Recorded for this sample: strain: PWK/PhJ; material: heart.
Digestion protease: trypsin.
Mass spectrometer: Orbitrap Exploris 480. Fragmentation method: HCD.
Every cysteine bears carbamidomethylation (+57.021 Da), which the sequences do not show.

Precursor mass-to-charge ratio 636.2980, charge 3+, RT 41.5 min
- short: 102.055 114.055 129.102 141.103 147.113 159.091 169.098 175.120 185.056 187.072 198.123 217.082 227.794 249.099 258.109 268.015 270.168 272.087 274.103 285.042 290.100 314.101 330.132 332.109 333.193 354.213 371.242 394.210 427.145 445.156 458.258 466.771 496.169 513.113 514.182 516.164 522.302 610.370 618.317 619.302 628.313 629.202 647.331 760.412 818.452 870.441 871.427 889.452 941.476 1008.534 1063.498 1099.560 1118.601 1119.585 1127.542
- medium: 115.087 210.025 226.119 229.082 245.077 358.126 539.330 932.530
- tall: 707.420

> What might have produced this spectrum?
(ac)-ADESSDAAGEPQPAPAPVR
Confidence: 99%

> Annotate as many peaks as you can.
102.055 -> imm E, 114.055 -> b1, 141.103 -> internal PA-CO, 169.098 -> internal PA, 175.120 -> y1, 187.072 -> internal DA, 198.123 -> internal PQ-CO, 217.082 -> internal ES, 226.119 -> internal PQ, 229.082 -> b2, 245.077 -> internal DE, 258.109 -> internal DAA, 270.168 -> y5(2+), 272.087 -> internal SSD-H2O, 274.103 -> internal SDA, 290.100 -> internal SSD, 314.101 -> internal DES-H2O, 330.132 -> a3, 332.109 -> internal DES, 354.213 -> y7(2+), 358.126 -> b3, 371.242 -> y3, 394.210 -> internal PQPA, 427.145 -> b4-H2O, 445.156 -> b4, 458.258 -> y9-NH3(2+), 466.771 -> y9(2+), 514.182 -> b5-H2O, 522.302 -> y5-NH3, 539.330 -> y5, 610.370 -> y6, 629.202 -> b6-H2O, 707.420 -> y7, 818.452 -> y8-NH3, 932.530 -> y9, 1118.601 -> y11